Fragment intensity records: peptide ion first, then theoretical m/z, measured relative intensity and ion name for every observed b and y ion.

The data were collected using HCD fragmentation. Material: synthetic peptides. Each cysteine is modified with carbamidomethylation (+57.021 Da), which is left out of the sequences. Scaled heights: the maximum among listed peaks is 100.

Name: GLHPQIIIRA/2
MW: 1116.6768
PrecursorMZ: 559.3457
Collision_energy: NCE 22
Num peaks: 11
246.1561 2 y2
308.1717 74 b3
405.7634 5 y7++
472.3242 3 y4
474.2929 46 y8++
514.8218 6 b9++
585.4083 2 y5
646.3671 2 b6
713.4669 3 y6
759.4512 2 b7
810.5196 100 y7

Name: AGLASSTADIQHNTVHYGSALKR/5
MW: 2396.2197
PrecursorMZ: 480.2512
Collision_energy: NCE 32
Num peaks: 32
129.0659 53 b2
175.1190 78 y1
242.1499 100 b3
303.2139 9 y2
311.1751 15 y8+++
313.1870 16 b4
397.7296 25 y7++
461.5811 29 y12+++
466.2591 95 y8++
487.2511 11 b6
515.7933 12 y9++
535.2656 9 b16+++
541.9620 17 y14+++
566.3171 13 y10++
574.3671 11 y5
580.3043 75 y15+++
588.2988 10 b7
603.9833 95 y16+++
623.3386 37 y11++
631.3886 79 y6
637.6659 78 y17+++
666.6766 63 y18+++
684.3311 23 b14++
691.8680 65 y12++
695.6873 36 y19+++
719.3663 21 y20+++
755.8973 17 y13++
794.4519 78 y7
812.4393 20 y14++
869.9528 24 y15++
905.4714 20 y16++
931.5108 29 y8

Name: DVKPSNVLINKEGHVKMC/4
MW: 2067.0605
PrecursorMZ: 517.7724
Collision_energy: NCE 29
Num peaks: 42
179.0485 17 y1
215.1026 6 b2
310.0890 11 y2
321.1663 4 b6++
337.6593 2 y5++
343.1976 2 b3
366.1700 6 y6++
368.1759 1 y9+++
370.7005 5 b7++
405.8706 8 y10+++
430.6913 2 y7++
438.1839 9 y3
440.2504 1 b4
443.5653 11 y11+++
476.5881 4 y12+++
494.7388 9 y8++
511.2791 3 b14+++
514.6024 1 y13+++
527.2824 5 b5
537.2524 7 y4
543.6131 1 y14+++
551.7603 44 y9++
575.9640 27 y15+++
587.0002 1 b16+++
608.3022 100 y10++
618.6624 20 y16+++
630.6804 1 b17+++
641.3253 50 b6
664.8443 63 y11++
669.3748 1 b12++
674.3113 2 y5
697.8856 1 b13++
714.3785 6 y12++
731.3327 6 y6
740.3937 30 b7
771.4000 2 y13++
814.9160 2 y14++
853.4778 4 b8
860.3753 5 y7
863.4424 2 y15++
988.4703 2 y8
1102.5132 2 y9

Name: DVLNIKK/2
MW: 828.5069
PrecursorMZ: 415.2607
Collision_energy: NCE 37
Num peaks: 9
147.1128 39 y1
215.1026 62 b2
275.2078 100 y2
308.2130 3 y5++
328.1867 9 b3
388.2918 34 y3
502.3347 58 y4
615.4188 93 y5
714.4872 2 y6

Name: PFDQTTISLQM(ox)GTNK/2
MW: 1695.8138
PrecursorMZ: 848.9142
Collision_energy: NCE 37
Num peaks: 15
147.1128 29 y1
245.1284 40 b2
261.1557 21 y2
360.1554 100 b3
362.2034 9 y3
419.2249 31 y4
488.2140 34 b4
504.2632 8 y9++
566.2603 25 y5
589.2617 9 b5
694.3188 14 y6
807.4029 7 y7
894.4349 26 y8
1007.5190 12 y9
1108.5667 13 y10

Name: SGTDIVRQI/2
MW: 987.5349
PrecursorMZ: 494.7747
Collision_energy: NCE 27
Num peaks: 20
132.1019 5 y1
145.0608 16 b2
246.1084 15 b3
260.1605 4 y2
314.7107 3 y5++
361.1354 24 b4
372.2242 1 y6++
416.2616 41 y3
422.7480 4 y7++
429.2274 4 b8++
451.2587 1 y8++
474.2195 9 b5
515.3300 100 y4
573.2878 2 b6
628.4141 52 y5
729.3890 11 b7
743.4410 66 y6
844.4887 13 y7
857.4476 8 b8
901.5101 6 y8